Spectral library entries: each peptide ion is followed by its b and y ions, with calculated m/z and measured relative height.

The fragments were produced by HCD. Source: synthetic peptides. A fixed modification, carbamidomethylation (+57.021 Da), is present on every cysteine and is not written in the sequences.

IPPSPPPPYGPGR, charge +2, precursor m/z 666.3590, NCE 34
175.119	2	y1
211.144	18	b2
308.197	2	b3
323.669	2	y6(2+)
329.193	1	y3
372.195	17	y7(2+)
386.215	2	y4
395.229	5	b4
420.722	17	y8(2+)
469.248	58	y9(2+)
492.282	1	b5
512.764	2	y10(2+)
549.278	1	y5
561.291	4	y11(2+)
609.817	100	y12(2+)
646.331	5	y6
743.383	19	y7
840.436	24	y8
937.489	42	y9
1024.521	14	y10
1121.574	83	y11
1218.627	2	y12

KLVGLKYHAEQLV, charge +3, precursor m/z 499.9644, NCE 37
118.086	100	y1
231.170	26	y2
242.186	28	b2
341.255	25	b3
398.276	17	b4
470.292	16	b8(2+)
505.811	24	b9(2+)
511.360	19	b5
570.332	49	b10(2+)
634.362	42	b11(2+)
639.455	5	b6
690.904	3	b12(2+)
802.519	2	b7
939.577	6	b8
1139.657	16	b10

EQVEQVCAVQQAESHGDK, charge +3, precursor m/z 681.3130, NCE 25
147.113	2	y1
258.108	31	b2
262.140	1	y2
319.161	6	y3
336.651	1	y6(2+)
357.177	18	b3
372.170	1	y7(2+)
436.199	2	y8(2+)
456.220	3	y4
486.219	1	b4
500.228	6	y9(2+)
543.252	7	y5
549.762	5	y10(2+)
585.281	9	y11(2+)
614.278	2	b5
665.296	69	y12(2+)
672.295	8	y6
713.346	2	b6
714.830	69	y13(2+)
743.332	13	y7
778.860	59	y14(2+)
843.381	100	y15(2+)
871.390	12	y8
873.377	1	b7
892.915	77	y16(2+)
944.414	4	b8
948.413	1	b17(2+)
999.449	18	y9
1043.483	1	b9
1098.517	6	y10
1169.555	7	y11
1171.541	1	b10
1329.585	7	y12
1428.654	2	y13

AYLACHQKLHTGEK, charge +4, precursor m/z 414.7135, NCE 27
147.113	12	y1
235.108	19	b2
286.145	5	y5(2+)
333.177	3	y3
342.687	2	y6(2+)
408.210	7	b10(3+)
413.208	16	y10(3+)
434.225	10	y4
436.887	39	y11(3+)
470.764	2	y8(2+)
474.582	100	y12(3+)
528.937	20	y13(3+)
539.294	23	y9(2+)
571.283	9	y5
619.309	27	y10(2+)
654.828	54	y11(2+)
684.367	3	y6
711.370	10	y12(2+)
812.462	3	y7

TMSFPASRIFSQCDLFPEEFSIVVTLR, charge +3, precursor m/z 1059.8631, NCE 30
175.119	14	y1
233.095	18	b2
320.127	12	b3
389.251	10	y3
488.319	10	y4
587.388	9	y5
645.359	11	y11(2+)
700.472	5	y6
787.504	17	y7
934.572	21	y8
1063.615	22	y9
1192.657	11	y10
1289.710	100	y11
1436.778	13	y12

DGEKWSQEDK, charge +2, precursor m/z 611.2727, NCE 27
147.113	19	y1
262.140	30	y2
430.193	8	b4
460.727	22	y7(2+)
553.759	100	y9(2+)
606.273	28	y5
616.273	9	b5
703.305	7	b6
792.352	32	y6
920.447	19	y7
1075.433	16	b9

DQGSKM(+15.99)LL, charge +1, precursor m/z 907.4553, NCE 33
244.093	63	b2
301.114	41	b3
388.146	98	b4
392.221	28	y3
516.241	100	b5
520.316	57	y4
607.348	18	y5
663.277	91	b6
664.370	51	y6
776.361	63	b7
792.428	25	y7